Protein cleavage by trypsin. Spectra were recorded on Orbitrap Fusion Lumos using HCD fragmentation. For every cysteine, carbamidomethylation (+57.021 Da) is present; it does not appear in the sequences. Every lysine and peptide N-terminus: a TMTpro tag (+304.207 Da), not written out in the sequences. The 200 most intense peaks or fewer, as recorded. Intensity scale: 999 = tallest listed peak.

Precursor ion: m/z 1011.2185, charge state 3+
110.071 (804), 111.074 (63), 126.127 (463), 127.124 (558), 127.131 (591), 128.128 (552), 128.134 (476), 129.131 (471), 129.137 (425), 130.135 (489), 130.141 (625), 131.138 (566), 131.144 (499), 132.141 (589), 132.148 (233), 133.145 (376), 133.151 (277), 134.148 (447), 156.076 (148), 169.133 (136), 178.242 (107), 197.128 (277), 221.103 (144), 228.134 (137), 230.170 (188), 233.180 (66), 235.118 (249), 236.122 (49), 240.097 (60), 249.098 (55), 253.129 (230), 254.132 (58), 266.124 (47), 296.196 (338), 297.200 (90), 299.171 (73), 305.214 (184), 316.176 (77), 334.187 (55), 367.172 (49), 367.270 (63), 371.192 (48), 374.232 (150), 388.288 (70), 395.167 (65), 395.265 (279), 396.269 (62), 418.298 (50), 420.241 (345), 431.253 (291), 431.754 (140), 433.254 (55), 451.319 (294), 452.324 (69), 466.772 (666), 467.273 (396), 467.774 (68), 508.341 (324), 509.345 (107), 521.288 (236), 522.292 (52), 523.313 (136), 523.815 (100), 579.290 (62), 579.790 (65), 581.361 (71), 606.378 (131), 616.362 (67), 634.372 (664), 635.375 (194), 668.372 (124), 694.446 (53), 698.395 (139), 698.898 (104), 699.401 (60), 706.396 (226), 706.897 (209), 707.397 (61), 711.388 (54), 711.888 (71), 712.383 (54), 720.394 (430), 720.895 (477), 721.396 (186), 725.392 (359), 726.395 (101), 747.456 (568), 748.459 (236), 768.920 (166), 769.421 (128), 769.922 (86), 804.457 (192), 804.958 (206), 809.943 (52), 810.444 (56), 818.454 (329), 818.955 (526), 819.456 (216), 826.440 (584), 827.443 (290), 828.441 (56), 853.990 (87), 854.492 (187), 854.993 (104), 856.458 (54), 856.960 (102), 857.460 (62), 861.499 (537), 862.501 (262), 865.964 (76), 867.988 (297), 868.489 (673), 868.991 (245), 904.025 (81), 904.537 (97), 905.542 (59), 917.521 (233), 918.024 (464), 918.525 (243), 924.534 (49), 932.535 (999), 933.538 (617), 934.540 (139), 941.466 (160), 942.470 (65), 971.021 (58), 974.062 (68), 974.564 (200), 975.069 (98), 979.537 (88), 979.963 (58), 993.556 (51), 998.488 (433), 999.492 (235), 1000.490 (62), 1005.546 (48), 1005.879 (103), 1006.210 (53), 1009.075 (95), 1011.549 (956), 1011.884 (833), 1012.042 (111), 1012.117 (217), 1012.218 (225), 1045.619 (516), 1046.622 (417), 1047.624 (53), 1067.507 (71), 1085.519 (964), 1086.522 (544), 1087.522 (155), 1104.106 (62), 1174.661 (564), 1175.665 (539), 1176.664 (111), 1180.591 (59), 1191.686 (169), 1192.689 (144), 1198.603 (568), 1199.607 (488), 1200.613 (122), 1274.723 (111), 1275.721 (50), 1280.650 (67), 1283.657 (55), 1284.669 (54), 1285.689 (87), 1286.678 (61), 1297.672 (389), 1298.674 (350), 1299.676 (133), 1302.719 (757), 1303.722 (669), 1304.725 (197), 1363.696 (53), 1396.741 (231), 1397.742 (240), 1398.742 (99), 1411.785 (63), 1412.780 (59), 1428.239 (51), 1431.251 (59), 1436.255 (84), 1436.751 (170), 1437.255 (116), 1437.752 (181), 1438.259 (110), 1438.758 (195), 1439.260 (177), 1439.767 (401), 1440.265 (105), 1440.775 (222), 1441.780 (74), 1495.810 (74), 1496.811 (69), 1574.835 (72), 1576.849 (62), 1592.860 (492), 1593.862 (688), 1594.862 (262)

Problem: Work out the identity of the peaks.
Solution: 451.319 = y1 +K; 508.341 = y2 +G; 668.372 = y3 +C; 725.392 = y4 +G; 826.440 = y5 +T; 941.466 = y6 +D; 998.488 = y7 +G; 1085.519 = y8 +S; 1198.603 = y9 +I; 1297.672 = y10 +V; 1396.741 = y11 +V; 1495.810 = y12 +V; 1592.860 = y13 +P; 420.241 = b1 +D; 521.288 = b2 +T; 634.372 = b3 +I; 747.456 = b4 +L; 861.499 = b5 +N; 932.535 = b6 +A; 1045.619 = b7 +I; 1174.661 = b8 +E; 1302.719 = b9 +Q; 1439.767 = b10 +H; 720.394 = b10++; 768.920 = b11++ +P; 818.454 = b12++ +V; 867.988 = b13++ +V; 917.521 = b14++ +V; 974.062 = b15++ +I; 1067.507 = y8-H2O; 1180.591 = y9-H2O; 1280.650 = y10-NH3; 856.458 = y14-H2O++; 616.362 = b3-H2O; 1285.689 = b9-NH3; 711.388 = b10-H2O++; 809.943 = b12-NH3++; 1009.075 = b16-NH3++; 606.378 = a3; 904.537 = a6; 1274.723 = a9; 1411.785 = a10; 1005.546 = p-NH3+++; 169.133 = internal PV-CO; 197.128 = internal PV; 228.134 = internal LN; 235.118 = internal HP; 266.124 = internal QH; 296.196 = internal PVV; 299.171 = internal LNA; 334.187 = internal HPV; 371.192 = internal IEQ; 395.167 = internal EQH; 395.265 = internal PVVV; 433.254 = internal HPVV; 110.071 = Imm-H; 305.214 = whole tag; 126.127 = tag reporter; 127.124 = tag reporter; 127.131 = tag reporter; 128.128 = tag reporter; 128.134 = tag reporter; 129.131 = tag reporter; 129.137 = tag reporter; 130.135 = tag reporter; 130.141 = tag reporter; 131.138 = tag reporter; 131.144 = tag reporter; 132.141 = tag reporter; 132.148 = tag reporter; 133.145 = tag reporter; 133.151 = tag reporter; 134.148 = tag reporter; 111.074 = Imm-H iso1; 236.122 = internal HP iso1; 297.200 = internal PVV iso1; 396.269 = internal PVVV iso1; 452.324 = y1 iso1; 509.345 = y2 iso1; 522.292 = b2 iso1; 635.375 = b3 iso1; 711.888 = b10-H2O++ iso1; 712.383 = b10-H2O++ iso2; 720.895 = b10++ iso1; 721.396 = b10++ iso2; 726.395 = y4 iso1; 748.459 = b4 iso1; 769.421 = b11++ iso1; 769.922 = b11++ iso2; 810.444 = b12-NH3++ iso1; 818.955 = b12++ iso1; 819.456 = b12++ iso2; 827.443 = y5 iso1; 828.441 = y5 iso2; 856.960 = y14-H2O++ iso1; 857.460 = y14-H2O++ iso2; 862.501 = b5 iso1; 905.542 = a6 iso1; 918.024 = b14++ iso1; 918.525 = b14++ iso2; 933.538 = b6 iso1; 934.540 = b6 iso2; 942.470 = y6 iso1; 999.492 = y7 iso1; 1000.490 = y7 iso2; 1005.879 = p-NH3+++ iso1; 1006.210 = p-NH3+++ iso2; 1046.622 = b7 iso1; 1047.624 = b7 iso2; 1086.522 = y8 iso1; 1087.522 = y8 iso2; 1175.665 = b8 iso1; 1176.664 = b8 iso2; 1199.607 = y9 iso1; 1200.613 = y9 iso2; 1275.721 = a9 iso1; 1298.674 = y10 iso1; 1299.676 = y10 iso2; 1303.722 = b9 iso1; 1304.725 = b9 iso2; 1397.742 = y11 iso1; 1398.742 = y11 iso2; 1412.780 = a10 iso1; 1440.775 = b10 iso1; 1441.780 = b10 iso2; 1496.811 = y12 iso1; 1593.862 = y13 iso1; 1594.862 = y13 iso2

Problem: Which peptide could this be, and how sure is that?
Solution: DTILNAIEQHPVVVISGDTGCGK
P(correct): 0.99

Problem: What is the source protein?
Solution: ATP-dependent RNA helicase DHX30 (DHX30, Q7L2E3), residues 441 to 463.

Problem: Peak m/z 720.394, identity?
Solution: The peak at m/z 720.394 belongs to b10++, i.e. the first 10 residues (DTILNAIEQH), charge 2+.